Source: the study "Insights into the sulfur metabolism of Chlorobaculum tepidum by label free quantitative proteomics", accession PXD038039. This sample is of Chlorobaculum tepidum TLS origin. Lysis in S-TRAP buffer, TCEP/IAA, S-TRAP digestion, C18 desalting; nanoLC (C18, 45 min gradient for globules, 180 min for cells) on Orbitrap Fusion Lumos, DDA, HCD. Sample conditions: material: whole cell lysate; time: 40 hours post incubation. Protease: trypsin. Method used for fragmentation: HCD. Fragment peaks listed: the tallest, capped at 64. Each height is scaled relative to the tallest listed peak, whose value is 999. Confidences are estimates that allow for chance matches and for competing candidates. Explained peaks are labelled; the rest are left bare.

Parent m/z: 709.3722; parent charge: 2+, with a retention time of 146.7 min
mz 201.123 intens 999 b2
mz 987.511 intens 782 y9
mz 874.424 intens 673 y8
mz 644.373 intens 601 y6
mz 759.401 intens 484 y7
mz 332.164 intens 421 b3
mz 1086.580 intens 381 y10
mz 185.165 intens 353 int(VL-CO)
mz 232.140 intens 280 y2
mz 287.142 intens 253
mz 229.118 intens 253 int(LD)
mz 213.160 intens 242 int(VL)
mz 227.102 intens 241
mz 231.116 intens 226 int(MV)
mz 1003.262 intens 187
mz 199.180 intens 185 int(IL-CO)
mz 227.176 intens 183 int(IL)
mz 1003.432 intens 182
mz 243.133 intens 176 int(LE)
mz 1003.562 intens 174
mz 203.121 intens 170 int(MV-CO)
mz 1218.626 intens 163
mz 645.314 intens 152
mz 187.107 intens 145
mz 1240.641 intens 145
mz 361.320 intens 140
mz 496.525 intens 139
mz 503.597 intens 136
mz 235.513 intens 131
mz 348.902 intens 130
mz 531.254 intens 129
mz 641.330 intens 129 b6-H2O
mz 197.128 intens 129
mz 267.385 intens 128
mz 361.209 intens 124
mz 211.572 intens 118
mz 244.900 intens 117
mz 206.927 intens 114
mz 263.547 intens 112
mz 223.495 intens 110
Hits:
- SLMVLDDGILEGR (prob. 99%)
PTMs: none | Calculated monoisotopic mass: 1416.7283 Da | Error: +1.1 ppm | Bonds covered: 7 of 12 | Protein: Magnesium-transporting ATPase, P-type 1 (mgt, Q8KEQ5) | Residues: 654-666